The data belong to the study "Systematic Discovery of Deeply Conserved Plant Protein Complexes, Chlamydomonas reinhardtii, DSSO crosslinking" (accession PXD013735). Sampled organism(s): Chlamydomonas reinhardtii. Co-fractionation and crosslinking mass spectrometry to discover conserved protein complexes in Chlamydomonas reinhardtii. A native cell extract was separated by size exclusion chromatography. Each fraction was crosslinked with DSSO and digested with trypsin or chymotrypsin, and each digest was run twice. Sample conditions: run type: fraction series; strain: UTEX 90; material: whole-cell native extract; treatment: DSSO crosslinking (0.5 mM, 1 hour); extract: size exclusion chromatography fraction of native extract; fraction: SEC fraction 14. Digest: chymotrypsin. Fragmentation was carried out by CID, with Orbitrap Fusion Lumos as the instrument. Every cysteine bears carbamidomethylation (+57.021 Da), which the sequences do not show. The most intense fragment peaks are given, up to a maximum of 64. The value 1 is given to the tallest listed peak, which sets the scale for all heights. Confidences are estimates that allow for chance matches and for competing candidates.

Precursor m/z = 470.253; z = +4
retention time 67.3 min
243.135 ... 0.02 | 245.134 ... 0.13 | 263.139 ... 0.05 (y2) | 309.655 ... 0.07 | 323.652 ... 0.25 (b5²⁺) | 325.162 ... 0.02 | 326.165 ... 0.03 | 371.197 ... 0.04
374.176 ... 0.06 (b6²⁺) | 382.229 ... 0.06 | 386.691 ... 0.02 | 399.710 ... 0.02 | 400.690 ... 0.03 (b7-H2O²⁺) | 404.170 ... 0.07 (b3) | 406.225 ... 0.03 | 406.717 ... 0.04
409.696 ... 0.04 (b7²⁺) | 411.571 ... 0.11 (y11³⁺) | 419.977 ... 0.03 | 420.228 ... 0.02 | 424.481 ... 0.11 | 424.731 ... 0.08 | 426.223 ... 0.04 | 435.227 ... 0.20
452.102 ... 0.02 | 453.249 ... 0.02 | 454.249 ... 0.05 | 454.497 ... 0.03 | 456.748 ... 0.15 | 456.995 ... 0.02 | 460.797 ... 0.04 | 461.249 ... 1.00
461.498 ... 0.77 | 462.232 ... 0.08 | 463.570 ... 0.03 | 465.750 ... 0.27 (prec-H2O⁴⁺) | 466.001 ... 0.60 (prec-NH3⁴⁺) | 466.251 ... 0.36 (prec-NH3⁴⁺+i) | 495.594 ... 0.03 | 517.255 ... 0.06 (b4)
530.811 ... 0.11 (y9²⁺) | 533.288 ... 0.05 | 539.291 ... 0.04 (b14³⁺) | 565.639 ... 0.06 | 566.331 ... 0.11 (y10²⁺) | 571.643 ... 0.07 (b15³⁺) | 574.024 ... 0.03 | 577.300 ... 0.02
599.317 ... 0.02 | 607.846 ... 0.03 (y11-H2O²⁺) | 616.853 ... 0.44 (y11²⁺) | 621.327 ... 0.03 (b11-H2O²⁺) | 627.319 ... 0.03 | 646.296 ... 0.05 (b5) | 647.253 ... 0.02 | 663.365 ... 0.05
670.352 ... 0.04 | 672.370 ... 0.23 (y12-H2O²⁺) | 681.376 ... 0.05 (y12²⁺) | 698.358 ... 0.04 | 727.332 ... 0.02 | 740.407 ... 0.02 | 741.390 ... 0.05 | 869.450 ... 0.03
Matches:
* SRCLETATRALKDLPF | high
Chemical formula: C81H136N24O25S; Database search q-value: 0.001; Protein match: Phosphoglycerate mutase (CHLRE_06g293150v5, A0A2K3DQE1); Protein positions: 183-198